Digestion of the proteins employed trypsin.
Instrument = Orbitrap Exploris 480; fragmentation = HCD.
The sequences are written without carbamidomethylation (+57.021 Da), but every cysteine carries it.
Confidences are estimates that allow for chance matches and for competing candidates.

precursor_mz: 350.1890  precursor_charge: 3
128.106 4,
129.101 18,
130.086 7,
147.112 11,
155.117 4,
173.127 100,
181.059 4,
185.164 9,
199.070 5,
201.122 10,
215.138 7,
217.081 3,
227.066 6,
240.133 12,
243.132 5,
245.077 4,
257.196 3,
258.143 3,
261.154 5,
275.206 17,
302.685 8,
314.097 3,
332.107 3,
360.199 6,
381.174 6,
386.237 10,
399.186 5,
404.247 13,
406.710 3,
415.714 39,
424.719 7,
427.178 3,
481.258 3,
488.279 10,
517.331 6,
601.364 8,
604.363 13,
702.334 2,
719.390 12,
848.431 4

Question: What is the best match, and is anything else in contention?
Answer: {"SLEDSIEKK": "99%"}

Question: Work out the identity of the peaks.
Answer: {"y1-H2O": 129.101, "y1-NH3": 130.086, "y1": 147.112, "a2": 173.127, "b2": 201.122, "int LE-CO": 215.138, "int ED-CO": 217.081, "int ED-H2O": 227.066, "int EK-H2O": 240.133, "int LE": 243.132, "int ED": 245.077, "y2-H2O": 257.196, "int EK": 258.143, "y2": 275.206, "y5(2+)": 302.685, "int EDS-H2O": 314.097, "int EDS": 332.107, "y6(2+)": 360.199, "y3-H2O": 386.237, "y3": 404.247, "y7-H2O(2+)": 415.714, "y7(2+)": 424.719, "b4-H2O": 427.178, "y8(2+)": 481.258, "y4": 517.331, "y5": 604.363, "y6": 719.390, "y7": 848.431}

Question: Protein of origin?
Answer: Kinesin motor domain-containing protein (klp-18, G5EBX0), residues 699 to 707 (not unique: other genes encoding it, 2).

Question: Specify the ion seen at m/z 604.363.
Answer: Ion: y5. m/z: 604.363. Corresponds to the last 5 residues (SIEKK), charge 1+.

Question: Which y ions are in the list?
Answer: y1, y2, y3, y4, y5, y6, y7 and y8.

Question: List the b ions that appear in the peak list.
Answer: b2.